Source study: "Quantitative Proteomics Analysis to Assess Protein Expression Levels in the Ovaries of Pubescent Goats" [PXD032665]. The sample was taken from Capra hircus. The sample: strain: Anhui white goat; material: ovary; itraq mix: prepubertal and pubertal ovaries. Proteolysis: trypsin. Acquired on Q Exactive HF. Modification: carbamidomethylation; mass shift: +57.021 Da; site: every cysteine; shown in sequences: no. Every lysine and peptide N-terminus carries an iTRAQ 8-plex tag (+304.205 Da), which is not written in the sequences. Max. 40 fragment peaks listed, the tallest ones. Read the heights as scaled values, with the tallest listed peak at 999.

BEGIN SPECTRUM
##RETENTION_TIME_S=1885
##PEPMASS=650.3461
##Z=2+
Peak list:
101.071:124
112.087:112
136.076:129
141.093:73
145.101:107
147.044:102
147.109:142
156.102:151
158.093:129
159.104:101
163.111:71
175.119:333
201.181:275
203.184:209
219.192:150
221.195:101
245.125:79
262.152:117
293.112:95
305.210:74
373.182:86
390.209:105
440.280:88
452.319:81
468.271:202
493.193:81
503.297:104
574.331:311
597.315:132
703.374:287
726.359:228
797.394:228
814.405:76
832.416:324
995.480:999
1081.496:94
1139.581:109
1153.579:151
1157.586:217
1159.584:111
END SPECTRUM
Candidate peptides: {"YEEALQSR": 0.99}
Mods: only the fixed ones | Formula: C49[13C]7H90N15[15N]O19 | Error: +0.2 ppm | Intensity explained: 49% | Cleavages seen: 7 of 7 | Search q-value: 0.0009 | Stretches of unproven order: none
Peak labels:
Q immonium 101.07
R-NH3 immonium 112.09
Y immonium 136.08
y1-NH3 158.09
y1 175.12
y2-NH3 245.13
y2 262.15
whole tag 305.21
y3-NH3 373.18
y3 390.21
a1 440.28
b1 468.27
y4 503.30
y5 574.33
b2 597.32
y6 703.37
b3 726.36
b4 797.39
y7-H2O 814.41
y7 832.42